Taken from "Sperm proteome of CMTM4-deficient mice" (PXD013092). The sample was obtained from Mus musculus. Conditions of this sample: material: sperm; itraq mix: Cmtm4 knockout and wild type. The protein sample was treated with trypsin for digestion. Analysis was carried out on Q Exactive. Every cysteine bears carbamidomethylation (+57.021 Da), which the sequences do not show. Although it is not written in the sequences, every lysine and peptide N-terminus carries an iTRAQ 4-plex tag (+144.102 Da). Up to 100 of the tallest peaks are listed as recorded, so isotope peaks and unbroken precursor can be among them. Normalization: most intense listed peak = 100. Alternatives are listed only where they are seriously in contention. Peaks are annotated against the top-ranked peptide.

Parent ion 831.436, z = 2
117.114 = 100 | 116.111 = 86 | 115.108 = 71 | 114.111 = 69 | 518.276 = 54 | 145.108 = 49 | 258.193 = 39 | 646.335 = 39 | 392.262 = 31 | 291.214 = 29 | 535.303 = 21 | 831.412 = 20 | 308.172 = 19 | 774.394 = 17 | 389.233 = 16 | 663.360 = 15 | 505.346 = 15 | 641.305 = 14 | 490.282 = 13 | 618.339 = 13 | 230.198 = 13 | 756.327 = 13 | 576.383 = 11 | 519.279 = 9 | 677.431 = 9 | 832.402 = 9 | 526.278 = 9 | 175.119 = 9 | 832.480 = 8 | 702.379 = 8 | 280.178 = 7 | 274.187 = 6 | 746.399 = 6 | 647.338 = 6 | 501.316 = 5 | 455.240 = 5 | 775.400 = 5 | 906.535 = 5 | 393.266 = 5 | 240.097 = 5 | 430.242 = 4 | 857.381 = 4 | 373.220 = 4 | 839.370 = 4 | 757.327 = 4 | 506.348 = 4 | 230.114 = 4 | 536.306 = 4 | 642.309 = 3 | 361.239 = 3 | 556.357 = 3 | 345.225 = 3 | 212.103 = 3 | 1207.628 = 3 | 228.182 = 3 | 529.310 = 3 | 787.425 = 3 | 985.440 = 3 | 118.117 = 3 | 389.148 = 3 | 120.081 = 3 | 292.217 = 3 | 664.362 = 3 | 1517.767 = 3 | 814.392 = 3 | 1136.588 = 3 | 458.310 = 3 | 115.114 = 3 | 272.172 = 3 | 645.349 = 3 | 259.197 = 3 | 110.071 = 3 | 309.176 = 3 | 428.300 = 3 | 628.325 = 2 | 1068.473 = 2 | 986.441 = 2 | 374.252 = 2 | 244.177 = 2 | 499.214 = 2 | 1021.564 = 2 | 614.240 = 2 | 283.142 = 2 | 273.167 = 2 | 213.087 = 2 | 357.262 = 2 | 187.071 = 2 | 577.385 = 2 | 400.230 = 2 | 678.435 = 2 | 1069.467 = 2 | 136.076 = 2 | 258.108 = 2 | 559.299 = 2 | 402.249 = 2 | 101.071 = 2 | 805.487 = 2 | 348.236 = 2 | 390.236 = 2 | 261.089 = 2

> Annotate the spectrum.
reporter: 117.114
reporter: 116.111
reporter: 115.108
reporter: 114.111
tag ion: 145.108
y2+: 392.262
y1+: 291.214
b1+: 308.172
y3+: 505.346
b4+: 641.305
b5+: 756.327
y4+: 576.383
y5+: 677.431
b3+: 526.278
a1+: 280.178
y1-NH3+: 274.187
b2+: 455.240
y7+: 906.535
y2+ M+1: 393.266
b6+: 857.381
b6-H2O+: 839.370
b5+ M+1: 757.327
y3+ M+1: 506.348
b4+ M+1: 642.309
y10+: 1207.628
b7+: 985.440
reporter M+1: 118.117
imm F: 120.081
y1+ M+1: 292.217
y9+: 1136.588
reporter: 115.114
b1+ M+1: 309.176
b8-H2O+: 1068.473
b7+ M+1: 986.441
y2-H2O+: 374.252
y8+: 1021.564
y4+ M+1: 577.385
y5+ M+1: 678.435
b8-H2O+ M+1: 1069.467
imm Y: 136.076
imm Q: 101.071
y6+: 805.487

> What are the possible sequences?
YFADDTQTALTK 99%

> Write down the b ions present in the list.
b1, b2, b3, b4, b5, b6 and b7.

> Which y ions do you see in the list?
y1, y2, y3, y4, y5, y6, y7, y8, y9 and y10.

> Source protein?
E3 UFM1-protein ligase 1 (Ufl1, Q8CCJ3), residues 559 to 570.